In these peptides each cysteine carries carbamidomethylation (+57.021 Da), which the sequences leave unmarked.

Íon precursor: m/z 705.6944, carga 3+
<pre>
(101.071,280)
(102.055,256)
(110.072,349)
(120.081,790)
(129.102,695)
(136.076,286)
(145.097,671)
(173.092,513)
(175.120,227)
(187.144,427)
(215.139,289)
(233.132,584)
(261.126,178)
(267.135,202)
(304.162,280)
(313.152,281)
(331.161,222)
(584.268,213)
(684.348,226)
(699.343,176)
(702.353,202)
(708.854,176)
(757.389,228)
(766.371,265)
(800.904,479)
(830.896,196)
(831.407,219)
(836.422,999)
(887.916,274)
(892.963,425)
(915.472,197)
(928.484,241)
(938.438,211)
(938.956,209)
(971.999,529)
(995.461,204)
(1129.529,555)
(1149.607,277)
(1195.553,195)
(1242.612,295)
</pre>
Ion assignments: 1129.529 y9; 1242.612 y10 +L; 757.389 y13++ +GTL; 800.904 y14++ +S; 836.422 y15++ +A; 892.963 y16++ +I; 928.484 y17++ +A; 971.999 y18++ +S; 173.092 b2 +TA; 331.161 b4 +SA; 129.102 y1-H2O; 313.152 b4-H2O; 145.097 a2; 187.144 internal TL-CO; 215.139 internal TL; 102.055 Imm-E; 120.081 Imm-F; 136.076 Imm-Y
Putative peptide: TASAIASGTLLGTFEDNRYK
Reliability: strong
PTMs: none
Mass error: -1.4 ppm
Matched intensity: 61%
Bonds covered: 8 of 19
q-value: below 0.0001
Precursor neutral mass: 2114.061 Da
Residues whose order the peaks leave open: T1-A2, G8-L10, G12-K20

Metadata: Peptides were generated by digestion with trypsin. Acquisition: HCD on Orbitrap Exploris 480.